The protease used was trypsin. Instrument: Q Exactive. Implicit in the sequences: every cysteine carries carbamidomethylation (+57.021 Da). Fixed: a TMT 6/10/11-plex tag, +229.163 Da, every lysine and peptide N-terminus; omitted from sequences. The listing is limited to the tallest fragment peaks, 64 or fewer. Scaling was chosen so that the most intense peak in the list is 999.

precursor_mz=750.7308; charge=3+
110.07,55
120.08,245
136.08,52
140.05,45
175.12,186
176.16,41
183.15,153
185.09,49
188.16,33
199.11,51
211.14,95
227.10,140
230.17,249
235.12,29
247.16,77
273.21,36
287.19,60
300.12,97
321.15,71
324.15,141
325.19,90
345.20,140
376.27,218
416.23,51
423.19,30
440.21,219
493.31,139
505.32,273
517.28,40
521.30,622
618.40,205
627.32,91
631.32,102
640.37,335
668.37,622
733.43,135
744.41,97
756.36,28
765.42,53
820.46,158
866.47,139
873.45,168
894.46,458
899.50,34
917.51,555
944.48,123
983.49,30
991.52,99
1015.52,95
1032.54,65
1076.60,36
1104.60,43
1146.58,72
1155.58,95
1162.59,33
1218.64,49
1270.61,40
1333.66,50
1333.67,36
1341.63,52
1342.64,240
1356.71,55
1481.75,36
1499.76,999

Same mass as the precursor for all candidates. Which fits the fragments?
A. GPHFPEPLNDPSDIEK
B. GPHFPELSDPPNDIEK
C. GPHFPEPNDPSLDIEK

(A)
Matched ions (b and y): 18 for A, 11 for B and 12 for C.

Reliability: 0.99
Identified fragments:
mz,ion
110.07,imm H
120.08,imm F
183.15,int. PL-CO
185.09,int. PS
199.11,int. PE-CO
211.14,int. PL
227.10,int. PE
230.17,whole tag
235.12,int. PH
287.19,b1
300.12,int. DPS
324.15,int. PEP
325.19,int. PLN
376.27,y1
440.21,int. PLND
493.31,a3
505.32,y2
521.30,b3
618.40,y3
640.37,a4
668.37,b4
733.43,y4
765.42,b5
820.46,y5
866.47,a6
894.46,b6
899.50,y6-H2O
917.51,y6
991.52,b7
1032.54,y7
1076.60,a8
1104.60,b8
1146.58,y8
1218.64,b9
1333.67,b10
1356.71,y10